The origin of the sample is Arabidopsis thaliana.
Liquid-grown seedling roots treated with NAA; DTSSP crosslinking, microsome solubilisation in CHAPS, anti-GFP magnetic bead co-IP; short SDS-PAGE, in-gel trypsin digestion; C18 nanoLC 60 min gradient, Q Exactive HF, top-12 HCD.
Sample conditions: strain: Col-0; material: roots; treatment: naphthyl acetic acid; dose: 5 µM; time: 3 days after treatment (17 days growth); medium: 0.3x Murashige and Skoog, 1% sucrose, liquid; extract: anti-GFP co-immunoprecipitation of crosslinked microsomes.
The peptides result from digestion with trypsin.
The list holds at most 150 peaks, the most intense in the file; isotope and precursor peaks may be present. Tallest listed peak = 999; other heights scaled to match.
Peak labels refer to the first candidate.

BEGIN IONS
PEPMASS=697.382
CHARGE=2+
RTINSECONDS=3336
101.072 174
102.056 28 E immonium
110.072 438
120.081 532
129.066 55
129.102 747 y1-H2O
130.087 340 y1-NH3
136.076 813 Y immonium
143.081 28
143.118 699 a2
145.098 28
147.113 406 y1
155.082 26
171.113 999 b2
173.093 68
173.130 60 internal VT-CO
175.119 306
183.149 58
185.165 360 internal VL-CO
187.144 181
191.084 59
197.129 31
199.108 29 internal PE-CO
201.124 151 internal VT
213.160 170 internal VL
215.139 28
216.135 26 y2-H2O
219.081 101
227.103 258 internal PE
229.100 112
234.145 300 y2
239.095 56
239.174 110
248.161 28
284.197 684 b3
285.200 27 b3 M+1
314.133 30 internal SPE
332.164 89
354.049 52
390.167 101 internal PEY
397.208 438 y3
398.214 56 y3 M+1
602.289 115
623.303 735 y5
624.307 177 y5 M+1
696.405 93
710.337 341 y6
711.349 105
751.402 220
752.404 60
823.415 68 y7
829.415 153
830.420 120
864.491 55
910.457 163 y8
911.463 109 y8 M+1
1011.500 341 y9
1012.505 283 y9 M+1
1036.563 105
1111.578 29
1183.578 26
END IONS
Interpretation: AVLVTSLSPEYSK
Assignment confidence: 99%
Alternatives: nothing close
Order taken from the database: A1-V2, P9-E10